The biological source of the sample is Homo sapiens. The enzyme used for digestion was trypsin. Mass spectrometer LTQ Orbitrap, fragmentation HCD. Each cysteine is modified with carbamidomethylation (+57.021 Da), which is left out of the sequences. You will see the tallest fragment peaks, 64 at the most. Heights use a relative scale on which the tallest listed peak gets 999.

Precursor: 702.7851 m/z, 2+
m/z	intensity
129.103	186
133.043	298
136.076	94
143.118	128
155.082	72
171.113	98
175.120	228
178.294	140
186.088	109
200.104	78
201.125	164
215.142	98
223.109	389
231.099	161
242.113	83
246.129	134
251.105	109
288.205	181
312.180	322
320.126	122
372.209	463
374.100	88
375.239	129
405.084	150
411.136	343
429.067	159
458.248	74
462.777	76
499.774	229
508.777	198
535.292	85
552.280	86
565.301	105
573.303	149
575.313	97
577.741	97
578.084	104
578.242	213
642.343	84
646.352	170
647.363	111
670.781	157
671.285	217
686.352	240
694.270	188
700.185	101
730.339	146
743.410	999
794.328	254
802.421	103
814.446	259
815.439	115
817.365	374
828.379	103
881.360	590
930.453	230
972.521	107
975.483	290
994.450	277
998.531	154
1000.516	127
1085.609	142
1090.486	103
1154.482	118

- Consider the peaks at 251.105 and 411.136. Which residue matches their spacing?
  It works out to 160.031, which fits cysteine (C) with carbamidomethylation (residue mass 160.031).

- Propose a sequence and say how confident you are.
  SYCLSGM(+15.99)YDHR
Est. probability: 99%

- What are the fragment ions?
  immonium C(cam) 133.043
immonium Y 136.076
y1 175.120
a2 223.109
b2 251.105
y2 312.180
b3 411.136
y9^2 577.741
parent-NH3^2 694.270
y6 794.328
y7-CH4SO 817.365
y7 881.360
y8-CH4SO 930.453
y8 994.450
y9-CH4SO 1090.486
y9 1154.482

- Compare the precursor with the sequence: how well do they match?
  The expected m/z is 702.7872, making the error -3.0 ppm.

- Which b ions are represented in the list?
  b2 and b3.